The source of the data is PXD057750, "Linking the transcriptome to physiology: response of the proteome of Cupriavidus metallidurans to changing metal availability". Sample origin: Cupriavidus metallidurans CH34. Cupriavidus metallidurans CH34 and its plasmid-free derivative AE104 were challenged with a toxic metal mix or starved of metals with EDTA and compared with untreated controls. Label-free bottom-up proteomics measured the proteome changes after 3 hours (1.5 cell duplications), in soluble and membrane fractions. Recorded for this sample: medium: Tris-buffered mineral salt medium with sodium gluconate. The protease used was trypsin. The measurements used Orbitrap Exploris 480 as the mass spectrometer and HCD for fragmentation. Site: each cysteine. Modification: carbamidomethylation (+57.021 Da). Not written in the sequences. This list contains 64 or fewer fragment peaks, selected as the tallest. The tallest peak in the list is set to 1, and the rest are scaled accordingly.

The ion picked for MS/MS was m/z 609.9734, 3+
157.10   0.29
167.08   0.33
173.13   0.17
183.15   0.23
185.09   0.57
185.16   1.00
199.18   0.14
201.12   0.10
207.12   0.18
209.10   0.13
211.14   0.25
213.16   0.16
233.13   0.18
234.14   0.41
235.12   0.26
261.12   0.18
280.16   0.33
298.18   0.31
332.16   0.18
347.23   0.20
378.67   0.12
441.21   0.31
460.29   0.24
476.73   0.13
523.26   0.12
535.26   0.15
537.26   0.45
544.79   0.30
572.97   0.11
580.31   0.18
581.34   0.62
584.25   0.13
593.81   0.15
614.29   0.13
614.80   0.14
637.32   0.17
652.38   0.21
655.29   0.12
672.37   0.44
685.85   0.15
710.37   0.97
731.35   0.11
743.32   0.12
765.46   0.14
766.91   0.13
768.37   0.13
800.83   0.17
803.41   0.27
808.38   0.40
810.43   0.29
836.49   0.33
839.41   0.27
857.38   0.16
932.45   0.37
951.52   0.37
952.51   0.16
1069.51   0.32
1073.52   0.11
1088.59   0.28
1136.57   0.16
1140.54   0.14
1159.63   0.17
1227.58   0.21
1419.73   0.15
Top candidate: VIGPSFSAHEMPDVVSR
Confidence in the match: almost certain, 99%
Other contenders: n/a
Mods: none
Calculated monoisotopic mass: 1826.8985 Da
Bond coverage: 9 of 16
Protein: Sulfite reductase, beta subunit (Hemoprotein with two 4Fe-4S domains) (cysI, Q1LJI7)
Neutral mass: 1826.898 Da
Order taken from the database: V1-I2, G3-P4, S5-F6, P12-D13, V14-R17
Peak identities: 185.16 = a2, 213.16 = b2, 332.16 = internal-PSF, 460.29 = y4, 535.26 = y9^2, 614.29 = y11^2, 672.37 = y6, 731.35 = y13^2, 803.41 = y7, 808.38 = y15^2, 932.45 = y8, 1069.51 = y9, 1140.54 = y10, 1227.58 = y11